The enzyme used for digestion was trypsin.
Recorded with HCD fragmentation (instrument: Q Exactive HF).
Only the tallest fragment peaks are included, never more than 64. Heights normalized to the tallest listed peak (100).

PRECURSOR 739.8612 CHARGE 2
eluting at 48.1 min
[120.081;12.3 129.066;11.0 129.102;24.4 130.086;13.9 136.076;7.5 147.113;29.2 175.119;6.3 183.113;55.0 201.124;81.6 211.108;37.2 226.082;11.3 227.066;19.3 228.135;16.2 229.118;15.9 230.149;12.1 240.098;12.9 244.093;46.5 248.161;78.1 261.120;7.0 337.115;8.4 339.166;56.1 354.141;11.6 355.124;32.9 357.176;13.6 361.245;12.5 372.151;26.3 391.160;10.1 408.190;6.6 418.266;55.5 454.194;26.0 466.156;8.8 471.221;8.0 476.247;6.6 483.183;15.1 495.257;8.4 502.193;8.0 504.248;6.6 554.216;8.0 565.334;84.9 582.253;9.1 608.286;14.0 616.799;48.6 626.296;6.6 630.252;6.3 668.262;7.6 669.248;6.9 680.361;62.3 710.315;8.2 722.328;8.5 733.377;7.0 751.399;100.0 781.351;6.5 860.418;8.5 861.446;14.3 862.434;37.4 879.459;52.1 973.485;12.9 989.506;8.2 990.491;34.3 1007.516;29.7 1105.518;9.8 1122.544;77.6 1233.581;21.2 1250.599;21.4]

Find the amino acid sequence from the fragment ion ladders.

The precursor ion at m/z 739.8612 carries charge 2+, so its neutral mass is 1477.708 Da.

y series | from C-terminus | start H2O + H+ (19.018):
y1 147.113: +128.095 = K
y2 248.161: +101.048 = T
y3 361.245: +113.084 = L/I
y4 418.266: +57.021 = G
y5 565.334: +147.068 = F
y6 680.361: +115.027 = D
y7 751.399: +71.038 = A
y8 879.459: +128.060 = Q
y9 1007.516: +128.057 = Q
y10 1122.544: +115.028 = D
y11 1250.599: +128.055 = Q
From: last y ion; to: whole peptide (MH+); difference: 228.12 = a mass that would fit D + L/I, or E + V

b ladder, read from the N-terminal end, beginning with a proton (1.007):
b2 229.118: +228.111 = a mass that would fit D + L/I, or E + V, or M + P
b3 357.176: +128.058 = Q

Reading, N- to C-terminus: [gap 228.111]QDQQADFGLTK (unresolved stretches are given as masses). Read L as L or I.

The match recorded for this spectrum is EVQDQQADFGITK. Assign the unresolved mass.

228.111 Da is EV, whose residues add up to 228.111.
The whole peptide comes to 1477.705 Da, against 1477.708 measured.

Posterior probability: 99%
Matched peaks: F immonium (120.08) | y1-H2O (129.10) | y1-NH3 (130.09) | y1 (147.11) | a2 (201.12) | b2-H2O (211.11) | internal VQ (228.14) | b2 (229.12) | y2-H2O (230.15) | internal QD (244.09) | y2 (248.16) | b3-H2O (339.17) | b3 (357.18) | y3 (361.25) | internal QDQ (372.15) | internal ADFG (391.16) | y4 (418.27) | b4-H2O (454.19) | internal VQDQ (471.22) | y9-H2O²⁺ (495.26) | y5 (565.33) | b5-H2O (582.25) | y11-H2O²⁺ (616.80) | y6 (680.36) | b6-H2O (710.32) | y7 (751.40) | b7-H2O (781.35) | y8-H2O (861.45) | y8-NH3 (862.43) | y8 (879.46) | y9-H2O (989.51) | y9-NH3 (990.49) | y9 (1007.52) | y10-NH3 (1105.52) | y10 (1122.54) | y11-NH3 (1233.58) | y11 (1250.60)